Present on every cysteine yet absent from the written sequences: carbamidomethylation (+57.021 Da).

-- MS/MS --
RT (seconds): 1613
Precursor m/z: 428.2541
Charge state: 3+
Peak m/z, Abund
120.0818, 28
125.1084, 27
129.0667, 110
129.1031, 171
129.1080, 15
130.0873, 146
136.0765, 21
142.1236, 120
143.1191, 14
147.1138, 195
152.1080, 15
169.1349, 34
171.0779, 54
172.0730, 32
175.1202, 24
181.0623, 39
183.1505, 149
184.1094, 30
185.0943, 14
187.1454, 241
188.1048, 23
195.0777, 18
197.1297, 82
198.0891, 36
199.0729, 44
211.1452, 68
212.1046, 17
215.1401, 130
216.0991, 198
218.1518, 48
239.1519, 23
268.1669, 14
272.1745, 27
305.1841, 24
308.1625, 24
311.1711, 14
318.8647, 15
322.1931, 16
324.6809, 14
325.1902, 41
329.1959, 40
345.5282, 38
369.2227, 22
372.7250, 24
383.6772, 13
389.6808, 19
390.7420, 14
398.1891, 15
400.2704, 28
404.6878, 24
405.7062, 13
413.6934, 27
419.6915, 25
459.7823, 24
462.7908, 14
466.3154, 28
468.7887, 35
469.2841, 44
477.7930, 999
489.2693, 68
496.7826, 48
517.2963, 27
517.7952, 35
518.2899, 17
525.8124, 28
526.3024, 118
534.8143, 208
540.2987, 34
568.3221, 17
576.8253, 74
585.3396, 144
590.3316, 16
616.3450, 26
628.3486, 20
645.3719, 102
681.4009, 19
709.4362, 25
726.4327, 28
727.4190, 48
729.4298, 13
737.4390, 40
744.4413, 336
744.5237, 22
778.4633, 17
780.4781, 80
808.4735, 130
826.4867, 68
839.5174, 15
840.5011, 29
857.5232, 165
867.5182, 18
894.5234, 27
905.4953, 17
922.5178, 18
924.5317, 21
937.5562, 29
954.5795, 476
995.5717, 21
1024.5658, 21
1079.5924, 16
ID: ITNPIVRPSSAK [0.99]
Modifications: none; Theoretical neutral mass: 1281.7405 Da; Precursor error: -0.0 ppm; Share of listed intensity explained: 72%; Bond coverage: 10 of 11; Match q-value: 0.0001; Protein match: BRCA2-interacting transcriptional repressor EMSY (LOC113493186, A0A7E5VEX5); Residues: 643-654; Organism: Trichoplusia ni; Observed mass: 1281.740 Da; Order not shown by the fragments: P8-S9
Explained peaks: y_9^2 477.7930 | y_9 954.5795 | y_7 744.4413 | a_2 187.1454 | y_10^2 534.8143 | internal TN 216.0991 | y_1 147.1138 | y_1-H2O 129.1031 | y_8 857.5232 | internal PI-CO 183.1505 | y_1-NH3 130.0873 | y_11^2 585.3396 | b_2 215.1401 | y_10-NH3^2 526.3024 | y_6 645.3719 | b_2-H2O 197.1297 | y_11-NH3^2 576.8253 | internal PI 211.1452 | y_5 489.2693 | y_2 218.1518 | y_7-NH3 727.4190 | y_9-NH3^2 469.2841 | internal NPI 325.1902 | internal TN-H2O 198.0891 | y_9-H2O^2 468.7887 | internal NP-CO 184.1094 | y_9-NH3 937.5562 | y_8-NH3 840.5011 | y_10-H2O^2 525.8124 | y_7-H2O 726.4327 | internal PIVR 466.3154 | y_7^2 372.7250 | y_3 305.1841 | internal TN-CO 188.1048 | y_6-NH3 628.3486 | internal NP 212.1046 | y_9^3 318.8647 | y_8-H2O 839.5174 | internal PS 185.0943 | b_3-H2O 311.1711

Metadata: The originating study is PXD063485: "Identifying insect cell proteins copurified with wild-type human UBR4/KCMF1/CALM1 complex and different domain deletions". Sample from Trichoplusia ni. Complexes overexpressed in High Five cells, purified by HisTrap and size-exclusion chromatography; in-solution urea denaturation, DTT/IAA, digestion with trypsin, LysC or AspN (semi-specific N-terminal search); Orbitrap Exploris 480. The sample: strain: High Five cells; material: purified recombinant human UBR4/KCMF1/CALM1 complex with copurified insect proteins; extract: HisTrap affinity and size-exclusion purification. Proteins were proteolysed with trypsin. Acquisition details: instrument Orbitrap Exploris 480, fragmentation HCD.